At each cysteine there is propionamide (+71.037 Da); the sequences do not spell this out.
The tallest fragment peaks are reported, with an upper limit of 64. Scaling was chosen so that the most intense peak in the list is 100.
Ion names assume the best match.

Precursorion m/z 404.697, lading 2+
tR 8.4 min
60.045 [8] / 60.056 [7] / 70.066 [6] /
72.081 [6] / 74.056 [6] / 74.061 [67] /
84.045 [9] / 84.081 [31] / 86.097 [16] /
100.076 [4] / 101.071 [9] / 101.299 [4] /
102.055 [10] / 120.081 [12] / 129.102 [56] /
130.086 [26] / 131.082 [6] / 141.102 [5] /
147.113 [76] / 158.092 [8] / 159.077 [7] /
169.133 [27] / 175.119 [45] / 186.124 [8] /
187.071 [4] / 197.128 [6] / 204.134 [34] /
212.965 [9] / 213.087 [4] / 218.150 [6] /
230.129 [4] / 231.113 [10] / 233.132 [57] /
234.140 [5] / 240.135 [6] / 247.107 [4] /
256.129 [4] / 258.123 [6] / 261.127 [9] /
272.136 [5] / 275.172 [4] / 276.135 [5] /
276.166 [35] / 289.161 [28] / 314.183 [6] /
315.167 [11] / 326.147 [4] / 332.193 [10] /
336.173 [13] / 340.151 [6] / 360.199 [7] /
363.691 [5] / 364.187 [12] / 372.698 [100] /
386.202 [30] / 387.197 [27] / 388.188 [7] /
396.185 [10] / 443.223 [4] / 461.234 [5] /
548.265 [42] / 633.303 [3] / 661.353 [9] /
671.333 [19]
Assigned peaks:
* 60.045 = imm(S)
* 84.045 = imm(E-18)
* 84.081 = imm(K-17)
* 86.097 = imm(L/I)
* 101.071 = imm(Q)
* 102.055 = imm(E)
* 129.102 = y1-18
* 130.086 = y1-17
* 147.113 = y1
* 186.124 = y2-18
* 197.128 = b2-64
* 204.134 = y2
* 233.132 = a2
* 261.127 = b2
* 314.183 = y3-18
* 315.167 = y3-17
* 332.193 = y3
* 372.698 = precursor-64^2
* 396.185 = precursor-17^2
* 443.223 = y4-18
* 461.234 = y4
* 548.265 = y5
* 661.353 = y6
Candidates, best first: {"M(ox)LSEQGK": 0.99}
Modifications: oxidation on M1; Monoisotopic mass: 807.3797 Da; Intensity explained: 53%; Backbone bonds with an ion: 6 of 6; Protein match: NAD(P) transhydrogenase, mitochondrial (NNT, P11024); Taxon: Bos taurus; Neutral mass: 807.379 Da; Order not fixed by the main ion series: none

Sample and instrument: Organism: Bos taurus. Sample details: strain: German Holstein; material: kidney cortex and medulla; medium: total mixed ration, 15% crude protein. Peptides were generated by digestion with trypsin. The mass spectrometer was Q Exactive HF.